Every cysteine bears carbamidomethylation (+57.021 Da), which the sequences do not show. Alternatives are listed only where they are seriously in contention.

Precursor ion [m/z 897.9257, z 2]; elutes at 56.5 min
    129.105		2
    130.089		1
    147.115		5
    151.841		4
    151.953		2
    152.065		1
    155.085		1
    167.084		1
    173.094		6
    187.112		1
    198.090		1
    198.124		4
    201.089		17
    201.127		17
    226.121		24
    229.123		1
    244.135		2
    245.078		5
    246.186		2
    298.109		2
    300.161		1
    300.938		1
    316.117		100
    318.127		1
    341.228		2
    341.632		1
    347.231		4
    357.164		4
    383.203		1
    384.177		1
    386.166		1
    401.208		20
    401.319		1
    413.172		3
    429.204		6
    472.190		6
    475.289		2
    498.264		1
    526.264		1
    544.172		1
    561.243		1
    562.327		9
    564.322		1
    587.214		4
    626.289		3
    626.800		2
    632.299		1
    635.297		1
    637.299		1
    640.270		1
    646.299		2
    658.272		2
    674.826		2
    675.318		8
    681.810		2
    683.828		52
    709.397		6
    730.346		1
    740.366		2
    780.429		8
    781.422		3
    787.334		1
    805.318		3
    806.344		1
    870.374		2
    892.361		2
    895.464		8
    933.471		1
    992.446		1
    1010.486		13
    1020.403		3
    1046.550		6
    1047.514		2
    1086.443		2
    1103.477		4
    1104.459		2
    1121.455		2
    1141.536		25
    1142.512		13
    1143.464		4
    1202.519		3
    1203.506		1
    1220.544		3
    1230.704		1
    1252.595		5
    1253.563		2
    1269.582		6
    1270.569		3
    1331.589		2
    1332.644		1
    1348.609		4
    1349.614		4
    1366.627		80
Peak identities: 147.115 (y1); 246.186 (y2); 347.231 (y3); 475.289 (y4); 562.327 (y5); 709.397 (y6); 780.429 (y7); 895.464 (y8); 1010.486 (y9); 1141.536 (y10); 1269.582 (y11); 635.297 (y11++); 1366.627 (y12); 683.828 (y12++); 740.366 (y13++); 201.089 (b2); 316.117 (b3); 429.204 (b4); 526.264 (b5); 1086.443 (b10); 129.105 (y1-H2O); 130.089 (y1-NH3); 626.289 (y11-H2O++); 1348.609 (y12-H2O); 1349.614 (y12-NH3); 674.826 (y12-H2O++); 675.318 (y12-NH3++); 298.109 (b3-H2O); 637.299 (b6-NH3); 173.094 (a2); 401.208 (a4); 498.264 (a5); 198.124 (internal-PQ-CO); 201.127 (internal-TV); 226.121 (internal-PQ); 229.123 (internal-DI); 245.078 (internal-ED); 357.164 (internal-PQM); 472.190 (internal-PQMD)
Peptide candidates:
  AEDIPQMDDAFSQTVK | 99%
Elemental formula: C76H119N19O29S | Mass error: +12.6 ppm | Explained intensity: 79% | Bonds covered: 14 of 15 | Protein's organism: Homo sapiens | Neutral mass: 1793.837 Da

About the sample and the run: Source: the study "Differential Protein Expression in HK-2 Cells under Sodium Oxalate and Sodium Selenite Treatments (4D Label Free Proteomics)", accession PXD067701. In terms of species, the sample is from Homo sapiens. Sample conditions: strain: HK-2; material: cells. The proteins had been digested by trypsin. Peptides were fragmented with HCD and the spectra were recorded on Q Exactive.